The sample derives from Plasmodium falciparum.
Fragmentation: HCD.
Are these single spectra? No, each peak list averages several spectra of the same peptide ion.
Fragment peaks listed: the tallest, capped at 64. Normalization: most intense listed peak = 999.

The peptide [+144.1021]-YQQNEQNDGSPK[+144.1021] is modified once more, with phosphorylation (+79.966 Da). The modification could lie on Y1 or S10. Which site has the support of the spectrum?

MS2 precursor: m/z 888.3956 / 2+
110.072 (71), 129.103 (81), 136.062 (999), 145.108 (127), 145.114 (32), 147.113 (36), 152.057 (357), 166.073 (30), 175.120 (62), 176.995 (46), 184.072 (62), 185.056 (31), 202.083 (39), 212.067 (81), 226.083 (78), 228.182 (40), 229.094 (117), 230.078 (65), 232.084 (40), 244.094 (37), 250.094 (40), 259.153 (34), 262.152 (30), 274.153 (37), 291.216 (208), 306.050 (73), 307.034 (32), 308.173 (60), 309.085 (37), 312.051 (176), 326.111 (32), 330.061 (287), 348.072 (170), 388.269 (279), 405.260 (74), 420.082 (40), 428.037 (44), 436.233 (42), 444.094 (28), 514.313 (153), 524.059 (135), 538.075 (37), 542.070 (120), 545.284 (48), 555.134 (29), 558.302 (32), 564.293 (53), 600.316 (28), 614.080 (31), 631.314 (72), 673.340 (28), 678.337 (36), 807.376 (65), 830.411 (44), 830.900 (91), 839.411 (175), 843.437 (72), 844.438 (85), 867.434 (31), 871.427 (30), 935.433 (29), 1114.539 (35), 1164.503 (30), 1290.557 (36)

The site is S10: [+144.1021]-YQQNEQNDGS[+79.9663]PK[+144.1021]. Compatible with b1 at 308.173, b3 at 564.293 and b5 at 807.376: S10. Not compatible: Y1.

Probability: 0.99
Peak assignments:
- 291.216: y1 +K[+144.1021]
- 388.269: y2 +P
- 308.173: b1 +[+144.1021]-Y
- 436.233: b2 +Q
- 564.293: b3 +Q
- 678.337: b4 +N
- 807.376: b5 +E
- 935.433: b6 +Q
- 1164.503: b8 +ND
- 514.313: y4-H3PO4
- 1114.539: y9-H3PO4
- 1290.557: b10-H3PO4
- 839.411: precursor-H3PO4++
- 145.108: whole tag